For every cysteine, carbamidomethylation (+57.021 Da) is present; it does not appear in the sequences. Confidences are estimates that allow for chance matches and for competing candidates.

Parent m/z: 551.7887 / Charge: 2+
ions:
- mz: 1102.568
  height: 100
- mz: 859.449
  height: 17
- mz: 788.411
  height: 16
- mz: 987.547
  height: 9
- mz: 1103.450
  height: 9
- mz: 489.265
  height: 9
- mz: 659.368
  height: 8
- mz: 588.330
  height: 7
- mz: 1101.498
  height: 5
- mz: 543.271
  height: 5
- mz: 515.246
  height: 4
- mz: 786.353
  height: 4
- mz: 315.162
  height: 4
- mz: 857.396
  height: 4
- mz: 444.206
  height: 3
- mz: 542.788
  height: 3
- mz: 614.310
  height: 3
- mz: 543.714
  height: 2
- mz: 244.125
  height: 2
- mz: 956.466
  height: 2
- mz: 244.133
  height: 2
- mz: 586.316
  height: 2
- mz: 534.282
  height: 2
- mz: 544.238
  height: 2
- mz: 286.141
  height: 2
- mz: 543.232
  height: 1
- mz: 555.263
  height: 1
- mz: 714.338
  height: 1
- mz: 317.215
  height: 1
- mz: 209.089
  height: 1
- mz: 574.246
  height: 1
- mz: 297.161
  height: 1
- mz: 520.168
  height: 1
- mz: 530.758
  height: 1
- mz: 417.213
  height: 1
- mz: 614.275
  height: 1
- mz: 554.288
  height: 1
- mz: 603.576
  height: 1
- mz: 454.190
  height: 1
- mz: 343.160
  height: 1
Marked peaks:
317.22	y3
489.27	y5
588.33	y6
659.37	y7
788.41	y8
859.45	y9
987.55	y10
244.13	b2
315.16	b3
444.21	b4
515.25	b5
614.31	b6
786.35	b8
857.40	b9
956.47	b10
586.32	a6
542.79	precursor-18^2
543.27	precursor-17^2
1102.57	precursor
343.16	int AVGD
Shortlist:
  DKAEAVGDAVK (high, 99%)
Error: -3.4 ppm | Cleavages seen: 9 of 10 | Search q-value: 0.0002 | Protein: Late embryogenesis abundant protein (Amuc_0882, B2UQI0) | Protein positions: 97-107 | Precursor neutral mass: 1101.563 Da | Cleavage: one end was not made by the enzyme | Order not shown by the fragments: G7-D8

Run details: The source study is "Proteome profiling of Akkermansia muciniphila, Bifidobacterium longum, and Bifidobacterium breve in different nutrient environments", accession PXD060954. Sample: Akkermansia muciniphila ATCC BAA-835. The study asks how glycans shape growth and protein expression of Akkermansia muciniphila, Bifidobacterium breve and Bifidobacterium longum in monoculture and pairwise co-culture. Cultures were grown anaerobically for 24 h in BHI base medium alone or with glucose + N-acetylglucosamine, mucin or arabinoxylan, with three biological replicates each, and analysed by label-free proteomics. Sample conditions: strain: ATCC BAA-835; treatment: monoculture; medium: BHI base medium; material: cell pellet; time: 24 h. Protease used: trypsin. What were the spectra measured on? timsTOF Pro.